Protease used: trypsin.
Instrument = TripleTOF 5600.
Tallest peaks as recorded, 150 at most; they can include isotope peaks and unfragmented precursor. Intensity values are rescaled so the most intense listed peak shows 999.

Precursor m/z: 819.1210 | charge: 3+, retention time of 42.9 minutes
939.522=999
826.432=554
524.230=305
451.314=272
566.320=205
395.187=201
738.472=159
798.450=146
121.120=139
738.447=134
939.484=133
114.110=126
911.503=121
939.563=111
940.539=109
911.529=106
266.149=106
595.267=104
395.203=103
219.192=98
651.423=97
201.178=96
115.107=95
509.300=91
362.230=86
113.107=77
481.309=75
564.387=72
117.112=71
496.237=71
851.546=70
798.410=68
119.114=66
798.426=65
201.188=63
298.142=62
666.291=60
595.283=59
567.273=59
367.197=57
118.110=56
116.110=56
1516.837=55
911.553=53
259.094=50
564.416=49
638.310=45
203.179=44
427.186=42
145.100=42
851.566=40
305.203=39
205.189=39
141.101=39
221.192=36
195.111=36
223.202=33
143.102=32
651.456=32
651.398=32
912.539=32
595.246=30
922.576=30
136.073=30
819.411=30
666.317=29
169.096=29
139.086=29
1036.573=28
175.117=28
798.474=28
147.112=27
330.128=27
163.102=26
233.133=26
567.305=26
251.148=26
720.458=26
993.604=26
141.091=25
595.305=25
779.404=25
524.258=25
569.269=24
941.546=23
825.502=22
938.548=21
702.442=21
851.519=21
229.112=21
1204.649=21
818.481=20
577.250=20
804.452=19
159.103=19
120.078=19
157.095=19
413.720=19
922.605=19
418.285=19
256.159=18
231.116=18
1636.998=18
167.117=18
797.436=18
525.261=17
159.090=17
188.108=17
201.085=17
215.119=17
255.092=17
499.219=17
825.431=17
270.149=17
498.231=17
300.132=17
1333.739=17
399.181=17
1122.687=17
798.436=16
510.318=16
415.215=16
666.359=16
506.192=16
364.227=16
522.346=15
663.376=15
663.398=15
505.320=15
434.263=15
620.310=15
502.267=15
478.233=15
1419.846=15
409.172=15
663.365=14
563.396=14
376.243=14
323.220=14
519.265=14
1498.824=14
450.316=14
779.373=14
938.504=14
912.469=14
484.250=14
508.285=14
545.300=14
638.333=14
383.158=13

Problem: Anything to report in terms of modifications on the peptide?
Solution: Yes. Mods: an iTRAQ 8-plex tag on the N-terminus and an iTRAQ 8-plex tag on K18.

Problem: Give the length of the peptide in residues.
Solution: A total of 18 residues.

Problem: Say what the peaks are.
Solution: 451.314 = y1 +K[iTRAQ8plex], 564.387 = y2 +L, 651.423 = y3 +S, 738.472 = y4 +S, 851.546 = y5 +I, 922.576 = y6 +A, 993.604 = y7 +A, 1516.837 = y12, 362.230 = b1 +[iTRAQ8plex]-G, 509.300 = b2 +F, 566.320 = b3 +G, 663.376 = b4 +P, 826.432 = b5 +Y, 939.522 = b6 +L, 1036.573 = b7 +P, 1204.649 = b9 +PA, 720.458 = y4-H2O, 1498.824 = y12-H2O, 481.309 = a2, 798.436 = a5, 266.149 = int. PPA, 330.128 = int. AEE, 395.187 = int. PPAE, 524.230 = int. PPAEE, 595.267 = int. PPAEEA, 136.073 = imm Y, 113.107 = reporter ion, 114.110 = reporter ion, 115.107 = reporter ion, 116.110 = reporter ion, 117.112 = reporter ion, 118.110 = reporter ion, 119.114 = reporter ion, 121.120 = reporter ion

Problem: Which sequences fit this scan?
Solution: [iTRAQ8plex]-GFGPYLPPAEEAAISSLK[iTRAQ8plex]
Match probability: 0.99

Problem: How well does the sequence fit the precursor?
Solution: The mass error is -8.5 ppm, as the calculated m/z is 819.1279.

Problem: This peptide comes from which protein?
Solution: Elongation factor 1-gamma (Ahy_A02g008663, A0A445EF60), residues 118 to 135 (other genes whose proteins hold it: 1).

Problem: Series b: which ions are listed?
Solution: b1, b2, b3, b4, b5, b6, b7 and b9.

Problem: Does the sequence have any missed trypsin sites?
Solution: None.